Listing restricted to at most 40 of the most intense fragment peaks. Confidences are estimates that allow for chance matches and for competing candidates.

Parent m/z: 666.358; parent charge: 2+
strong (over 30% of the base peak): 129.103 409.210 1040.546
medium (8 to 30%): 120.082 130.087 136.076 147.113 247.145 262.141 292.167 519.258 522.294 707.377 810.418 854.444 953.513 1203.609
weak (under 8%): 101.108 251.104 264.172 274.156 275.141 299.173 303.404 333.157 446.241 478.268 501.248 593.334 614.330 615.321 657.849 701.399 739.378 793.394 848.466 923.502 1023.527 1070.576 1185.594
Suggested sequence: KYSVFNAIFDK
Estimated probability: 99%
Runners-up: none
Modifications: none | Elemental formula: C64H94N14O17 | Calculated monoisotopic mass: 1330.6921 Da | Bond coverage: 10 of 10 | Protein match: NADH dehydrogenase [ubiquinone] 1 alpha subcomplex subunit 10, mitochondrial (ND-42, P91929) | Stretches of unproven order: none
Explained peaks: 129.103 (y1-H2O) | 1040.546 (y9) | 409.210 (y3) | 1203.609 (y10) | 854.444 (y7) | 147.113 (y1) | 262.141 (y2) | 120.082 (imm F) | 247.145 (int(VF)) | 130.087 (y1-NH3) | 522.294 (y4) | 136.076 (imm Y) | 810.418 (b7) | 292.167 (b2) | 953.513 (y8) | 707.377 (y6) | 923.502 (b8) | 593.334 (y5) | 333.157 (int(FNA)) | 274.156 (b2-H2O) | 101.108 (a1) | 275.141 (b2-NH3) | 1185.594 (b10) | 251.104 (int(YS)) | 446.241 (int(FNAI)) | 793.394 (b7-NH3) | 299.173 (int(NAI)) | 1023.527 (y9-NH3) | 264.172 (a2) | 478.268 (b4) | 739.378 (b6) | 1070.576 (b9) | 657.849 (precursor-NH3^2)

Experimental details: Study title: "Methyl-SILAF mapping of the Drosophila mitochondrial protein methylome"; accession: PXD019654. The material is from Drosophila melanogaster. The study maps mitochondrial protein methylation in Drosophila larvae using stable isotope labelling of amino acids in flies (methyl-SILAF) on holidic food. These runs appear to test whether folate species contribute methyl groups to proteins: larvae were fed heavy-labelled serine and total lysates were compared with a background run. Digestion was done with trypsin. Fragmented using HCD.